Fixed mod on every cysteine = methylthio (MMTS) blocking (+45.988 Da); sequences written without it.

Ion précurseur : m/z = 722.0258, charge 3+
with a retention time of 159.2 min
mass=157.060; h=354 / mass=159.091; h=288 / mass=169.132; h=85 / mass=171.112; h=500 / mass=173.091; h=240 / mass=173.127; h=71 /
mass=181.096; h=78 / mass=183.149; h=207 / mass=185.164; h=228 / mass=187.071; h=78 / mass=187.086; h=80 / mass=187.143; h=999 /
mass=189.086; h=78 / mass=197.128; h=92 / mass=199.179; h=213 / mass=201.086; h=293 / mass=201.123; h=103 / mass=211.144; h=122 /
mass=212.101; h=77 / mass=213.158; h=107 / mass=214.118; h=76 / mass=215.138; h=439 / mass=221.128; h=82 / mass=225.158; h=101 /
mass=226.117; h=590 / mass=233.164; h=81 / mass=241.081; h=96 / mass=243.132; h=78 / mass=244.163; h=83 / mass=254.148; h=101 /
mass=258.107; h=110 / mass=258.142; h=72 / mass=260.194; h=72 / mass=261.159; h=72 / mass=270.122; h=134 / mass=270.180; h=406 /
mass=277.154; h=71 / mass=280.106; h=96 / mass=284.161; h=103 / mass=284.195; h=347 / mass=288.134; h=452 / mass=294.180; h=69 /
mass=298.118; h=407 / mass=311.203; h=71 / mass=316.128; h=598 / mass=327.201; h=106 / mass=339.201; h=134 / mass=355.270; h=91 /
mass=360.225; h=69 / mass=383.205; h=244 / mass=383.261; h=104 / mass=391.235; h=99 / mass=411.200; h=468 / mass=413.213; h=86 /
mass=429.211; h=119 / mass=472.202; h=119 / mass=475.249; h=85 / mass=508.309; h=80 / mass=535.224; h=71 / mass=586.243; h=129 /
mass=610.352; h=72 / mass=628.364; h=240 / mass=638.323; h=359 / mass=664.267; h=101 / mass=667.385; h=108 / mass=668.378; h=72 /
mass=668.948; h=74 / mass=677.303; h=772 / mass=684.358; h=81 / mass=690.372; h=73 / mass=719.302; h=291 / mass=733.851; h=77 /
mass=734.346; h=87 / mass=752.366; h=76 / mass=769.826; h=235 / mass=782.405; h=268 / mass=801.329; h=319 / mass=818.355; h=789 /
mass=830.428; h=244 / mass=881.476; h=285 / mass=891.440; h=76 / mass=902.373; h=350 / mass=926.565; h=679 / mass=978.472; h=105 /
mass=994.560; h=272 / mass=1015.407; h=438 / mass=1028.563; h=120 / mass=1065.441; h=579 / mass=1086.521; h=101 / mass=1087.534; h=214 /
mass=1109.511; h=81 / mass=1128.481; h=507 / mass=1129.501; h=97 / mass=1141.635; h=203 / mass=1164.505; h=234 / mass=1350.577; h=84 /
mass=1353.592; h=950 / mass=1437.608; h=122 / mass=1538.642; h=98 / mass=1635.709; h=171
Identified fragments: y3 413.213, y6 638.323, y7 752.366, y9 1015.407, y10 1128.481, y12 1353.592, y12^2 677.303, y13^2 733.851, b2 316.128, b3 429.211, y2-H2O 258.142, b2-H2O 298.118, b3-H2O 411.200, a2 288.134, internal PAG 226.117, internal VAV 270.180, internal LVA 284.195, internal LPQ 339.201, internal LVAV 383.261, imm(W) 159.091, y13^2 13C 734.346
Best match: EWLVAVLPQICNNPAGHEK
ID confidence: secure
Could also be: nothing close
Monoisotopic mass: 2163.0605 Da | Mass error: -2.3 ppm | Explained intensity: 35% | Neutral mass: 2163.056 Da

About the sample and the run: Organism of origin: Saccharomyces cerevisiae. The proteins underwent trypsin digestion. Instrument of acquisition: Q Exactive.